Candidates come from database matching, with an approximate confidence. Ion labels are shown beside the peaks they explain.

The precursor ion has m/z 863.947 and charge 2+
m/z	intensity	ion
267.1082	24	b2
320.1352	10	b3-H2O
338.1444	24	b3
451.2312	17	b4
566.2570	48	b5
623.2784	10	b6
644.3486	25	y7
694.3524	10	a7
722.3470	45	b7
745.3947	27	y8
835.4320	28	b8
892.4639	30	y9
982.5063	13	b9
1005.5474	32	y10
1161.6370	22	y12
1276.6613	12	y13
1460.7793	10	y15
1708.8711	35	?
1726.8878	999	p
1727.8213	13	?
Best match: HEALDGVLFTGGVQAGR
Confidence: 99%
Lower-ranked matches: none close
Modifications: none; Formula: C75H119N23O24; Monoisotopic mass: 1725.8798 Da; Matched intensity: 97%; Bond coverage: 9 of 16; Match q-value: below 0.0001; Protein: N-succinylglutamate 5-semialdehyde dehydrogenase 1 (astD1, Q9AAL5); Location: 199-215; Species: Caulobacter vibrioides; Stretches of unproven order: H1-E2, G11-R17

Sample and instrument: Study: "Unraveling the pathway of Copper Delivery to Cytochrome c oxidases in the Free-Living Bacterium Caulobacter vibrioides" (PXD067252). This one is from Caulobacter vibrioides NA1000. Digestion enzyme: trypsin. The peptides were measured on timsTOF Pro.